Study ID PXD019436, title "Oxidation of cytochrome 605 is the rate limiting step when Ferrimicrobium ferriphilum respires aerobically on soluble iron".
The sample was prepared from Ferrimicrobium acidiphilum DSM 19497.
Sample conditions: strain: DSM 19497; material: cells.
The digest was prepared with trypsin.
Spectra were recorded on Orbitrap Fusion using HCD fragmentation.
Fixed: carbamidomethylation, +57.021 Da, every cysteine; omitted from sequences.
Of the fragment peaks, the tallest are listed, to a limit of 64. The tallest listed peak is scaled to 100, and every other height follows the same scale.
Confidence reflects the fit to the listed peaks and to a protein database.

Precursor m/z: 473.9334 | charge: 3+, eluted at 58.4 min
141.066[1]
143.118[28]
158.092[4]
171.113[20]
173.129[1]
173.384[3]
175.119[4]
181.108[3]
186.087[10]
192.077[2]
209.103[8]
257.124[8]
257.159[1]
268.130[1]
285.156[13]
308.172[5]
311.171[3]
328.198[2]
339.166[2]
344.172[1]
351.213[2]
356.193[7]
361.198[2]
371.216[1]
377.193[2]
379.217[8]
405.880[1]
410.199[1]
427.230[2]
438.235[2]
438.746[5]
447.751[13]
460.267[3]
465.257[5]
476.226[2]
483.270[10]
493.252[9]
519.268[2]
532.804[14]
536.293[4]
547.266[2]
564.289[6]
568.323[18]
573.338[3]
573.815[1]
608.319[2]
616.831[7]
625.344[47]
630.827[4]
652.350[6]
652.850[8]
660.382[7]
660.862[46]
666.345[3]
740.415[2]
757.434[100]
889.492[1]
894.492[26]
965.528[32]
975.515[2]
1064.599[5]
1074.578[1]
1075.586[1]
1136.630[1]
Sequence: VANAVAHPSIVWR (prob. 0.99)
Modified residues: none | Theoretical neutral mass: 1418.7783 Da | Matched intensity: 87% | Protein: D-alanyl-D-alanine carboxypeptidase (FEAC_08450, A0A0D8FWD0) | Location: 405-417 | Species: Ferrimicrobium acidiphilum | Measured neutral mass: 1418.778 Da
Identified fragments: y6 (757.434), y11++ (625.344), y12++ (660.862), y8 (965.528), a2 (143.118), y7 (894.492), b2 (171.113), y10++ (568.323), y9++ (532.804), y7++ (447.751), b3 (285.156), int AN (186.087), y8++ (483.270), int AH (209.103), int ANA (257.124), y6++ (379.217), y12-NH3++ isotope (652.850), y11-NH3++ (616.831), b4 (356.193), y5 (660.382), y12-NH3++ (652.350), y7-H2O++ (438.746), int VAH (308.172), y9 (1064.599), y1-NH3 (158.092), y1 (175.119), y3 (460.267), int AH-CO (181.108), a4 (328.198), b4-NH3 (339.166), y2 (361.198), b5-NH3 (438.235), y6-NH3 (740.415), y2-NH3 (344.172), a3 (257.159), b3-NH3 (268.130)